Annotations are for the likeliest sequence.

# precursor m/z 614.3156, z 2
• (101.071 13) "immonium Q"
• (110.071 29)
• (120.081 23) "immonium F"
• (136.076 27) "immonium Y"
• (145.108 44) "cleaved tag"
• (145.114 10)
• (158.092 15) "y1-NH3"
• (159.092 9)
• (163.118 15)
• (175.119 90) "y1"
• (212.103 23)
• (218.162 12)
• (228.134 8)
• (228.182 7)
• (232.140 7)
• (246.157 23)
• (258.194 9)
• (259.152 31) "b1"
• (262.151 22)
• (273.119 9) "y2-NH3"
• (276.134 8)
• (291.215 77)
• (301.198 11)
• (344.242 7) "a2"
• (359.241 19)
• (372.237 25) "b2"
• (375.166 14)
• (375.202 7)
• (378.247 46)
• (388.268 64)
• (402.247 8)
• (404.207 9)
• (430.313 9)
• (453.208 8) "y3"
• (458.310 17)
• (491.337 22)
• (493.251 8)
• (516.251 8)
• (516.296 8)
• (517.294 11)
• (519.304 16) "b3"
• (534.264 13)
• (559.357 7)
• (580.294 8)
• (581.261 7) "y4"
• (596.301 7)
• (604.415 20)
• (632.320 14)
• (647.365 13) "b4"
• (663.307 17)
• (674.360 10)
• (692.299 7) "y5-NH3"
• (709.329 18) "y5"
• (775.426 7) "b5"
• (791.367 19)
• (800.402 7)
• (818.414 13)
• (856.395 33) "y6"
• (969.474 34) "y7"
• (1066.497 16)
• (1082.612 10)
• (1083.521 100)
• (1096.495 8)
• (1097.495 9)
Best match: [iTRAQ4plex]-NLFQQYDR
Certainty: firm
Molecular formula: C52[13C]3H82N15[15N]O16
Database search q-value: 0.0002
Source protein: Peflin (Pef1, Q8BFY6)
Precursor neutral mass: 1226.617 Da
Residues whose order the peaks leave open: Y6-D7

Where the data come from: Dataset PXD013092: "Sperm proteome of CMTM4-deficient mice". Sampled organism(s): Mus musculus. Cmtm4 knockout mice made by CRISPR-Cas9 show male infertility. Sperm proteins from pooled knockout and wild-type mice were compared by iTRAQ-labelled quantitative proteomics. The sample: material: sperm; itraq mix: Cmtm4 knockout and wild type. Cleaved with trypsin. Measured on Q Exactive.